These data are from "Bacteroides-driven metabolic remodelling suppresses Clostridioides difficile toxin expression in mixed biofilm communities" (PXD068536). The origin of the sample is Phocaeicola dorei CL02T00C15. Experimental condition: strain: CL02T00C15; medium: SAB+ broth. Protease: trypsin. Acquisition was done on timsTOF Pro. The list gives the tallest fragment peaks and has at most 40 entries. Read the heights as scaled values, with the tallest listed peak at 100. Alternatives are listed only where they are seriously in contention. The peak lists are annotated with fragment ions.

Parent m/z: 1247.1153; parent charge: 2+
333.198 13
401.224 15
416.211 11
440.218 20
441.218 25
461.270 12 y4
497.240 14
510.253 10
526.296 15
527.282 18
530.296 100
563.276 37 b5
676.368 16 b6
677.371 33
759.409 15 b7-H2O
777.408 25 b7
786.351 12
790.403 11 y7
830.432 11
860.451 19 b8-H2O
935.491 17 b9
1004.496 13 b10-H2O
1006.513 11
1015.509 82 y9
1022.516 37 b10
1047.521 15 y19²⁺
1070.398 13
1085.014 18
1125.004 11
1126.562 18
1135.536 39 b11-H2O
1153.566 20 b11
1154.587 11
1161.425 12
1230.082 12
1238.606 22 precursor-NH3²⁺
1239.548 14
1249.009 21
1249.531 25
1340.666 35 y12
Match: NTIAYITTGSMPDLPQAEEQVSK (good, 90%)
Modifications: none | Elemental formula: C107H173N27O39S | Theoretical neutral mass: 2492.2105 Da | Matched intensity: 47% | Backbone bonds with an ion: 10 of 22 | Measured neutral mass: 2492.216 Da